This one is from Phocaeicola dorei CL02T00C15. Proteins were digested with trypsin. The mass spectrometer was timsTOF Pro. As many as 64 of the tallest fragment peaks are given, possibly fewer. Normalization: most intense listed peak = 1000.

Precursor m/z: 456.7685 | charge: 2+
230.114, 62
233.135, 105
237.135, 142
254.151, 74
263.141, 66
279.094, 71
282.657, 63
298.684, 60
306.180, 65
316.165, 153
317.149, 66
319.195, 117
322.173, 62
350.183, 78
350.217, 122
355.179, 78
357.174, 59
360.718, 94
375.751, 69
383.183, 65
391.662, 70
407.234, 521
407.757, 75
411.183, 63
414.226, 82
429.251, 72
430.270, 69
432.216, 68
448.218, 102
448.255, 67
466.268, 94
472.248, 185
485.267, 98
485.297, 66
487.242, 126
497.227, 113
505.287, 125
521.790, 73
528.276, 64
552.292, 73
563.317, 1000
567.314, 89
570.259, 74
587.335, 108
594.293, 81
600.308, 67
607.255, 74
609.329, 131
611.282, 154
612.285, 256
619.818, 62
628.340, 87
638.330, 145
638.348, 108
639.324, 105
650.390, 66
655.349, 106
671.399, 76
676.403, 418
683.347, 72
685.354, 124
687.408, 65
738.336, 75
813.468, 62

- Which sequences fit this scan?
  * VHIPFATK, very strong, 99%

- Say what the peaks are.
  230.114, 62 none
233.135, 105 none
237.135, 142 b2+
254.151, 74 none
263.141, 66 none
279.094, 71 none
282.657, 63 none
298.684, 60 none
306.180, 65 none
316.165, 153 int. PFA
317.149, 66 none
319.195, 117 y3+
322.173, 62 none
350.183, 78 none
350.217, 122 b3+
355.179, 78 none
357.174, 59 none
360.718, 94 none
375.751, 69 none
383.183, 65 none
391.662, 70 none
407.234, 521 y7++
407.757, 75 none
411.183, 63 none
414.226, 82 none
429.251, 72 int. IPFA
430.270, 69 none
432.216, 68 none
448.218, 102 none
448.255, 67 precursor-NH3++
466.268, 94 y4+
472.248, 185 none
485.267, 98 none
485.297, 66 none
487.242, 126 none
497.227, 113 none
505.287, 125 none
521.790, 73 none
528.276, 64 none
552.292, 73 none
563.317, 1000 y5+
567.314, 89 none
570.259, 74 none
587.335, 108 none
594.293, 81 none
600.308, 67 none
607.255, 74 none
609.329, 131 none
611.282, 154 none
612.285, 256 none
619.818, 62 none
628.340, 87 none
638.330, 145 none
638.348, 108 none
639.324, 105 none
650.390, 66 none
655.349, 106 none
671.399, 76 none
676.403, 418 y6+
683.347, 72 none
685.354, 124 none
687.408, 65 none
738.336, 75 none
813.468, 62 y7+

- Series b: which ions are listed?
  b2 and b3.

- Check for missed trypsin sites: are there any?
  None.

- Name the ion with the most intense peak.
  Ion: y5+. m/z: 563.317. Corresponds to the last 5 residues (PFATK), charge 1+.

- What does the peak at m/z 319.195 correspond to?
  m/z 319.195 is due to y3+, that is, the last 3 residues (ATK), charge 1+.